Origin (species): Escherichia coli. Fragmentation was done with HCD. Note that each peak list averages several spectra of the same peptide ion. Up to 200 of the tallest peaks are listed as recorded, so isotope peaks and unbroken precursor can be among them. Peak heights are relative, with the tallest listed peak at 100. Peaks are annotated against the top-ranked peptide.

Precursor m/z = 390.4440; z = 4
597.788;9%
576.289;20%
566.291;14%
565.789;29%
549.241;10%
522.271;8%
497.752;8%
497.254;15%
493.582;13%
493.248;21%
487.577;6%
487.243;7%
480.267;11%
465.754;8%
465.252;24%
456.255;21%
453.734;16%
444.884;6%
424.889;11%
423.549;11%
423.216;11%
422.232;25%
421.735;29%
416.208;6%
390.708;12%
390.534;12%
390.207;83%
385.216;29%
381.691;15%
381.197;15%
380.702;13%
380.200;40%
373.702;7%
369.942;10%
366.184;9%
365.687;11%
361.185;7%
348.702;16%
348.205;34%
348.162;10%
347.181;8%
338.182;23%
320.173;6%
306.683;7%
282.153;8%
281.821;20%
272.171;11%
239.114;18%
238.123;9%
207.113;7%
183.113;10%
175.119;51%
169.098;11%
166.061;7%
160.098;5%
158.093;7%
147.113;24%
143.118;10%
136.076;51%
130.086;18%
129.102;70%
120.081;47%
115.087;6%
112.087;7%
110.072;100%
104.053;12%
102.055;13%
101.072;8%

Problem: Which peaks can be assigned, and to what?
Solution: [(175.119, "y1"), (272.171, "y2"), (456.255, "y4"), (306.683, "y5++"), (380.200, "y6++"), (453.734, "y7++"), (497.254, "y8++"), (597.788, "y10++"), (158.093, "y1-NH3"), (348.205, "y6-CH4SO++"), (421.735, "y7-CH4SO++"), (465.252, "y8-CH4SO++"), (565.789, "y10-CH4SO++"), (347.181, "b3-H2O"), (348.162, "b3-NH3"), (549.241, "b5-NH3"), (101.072, "a1"), (104.053, "Imm-M"), (110.072, "Imm-H"), (112.087, "Imm-R-NH3"), (120.081, "Imm-F"), (348.702, "y6-CH4SO++ isotope"), (380.702, "y6++ isotope"), (422.232, "y7-CH4SO++ isotope"), (465.754, "y8-CH4SO++ isotope"), (497.752, "y8++ isotope"), (566.291, "y10-CH4SO++ isotope")]

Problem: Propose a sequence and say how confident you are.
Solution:
1) QVHSNSFM(+15.99)RPSPR	0.99

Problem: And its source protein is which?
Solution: Cell shape-determining protein MreB (mreB, P0A9X4), residues 97 to 109.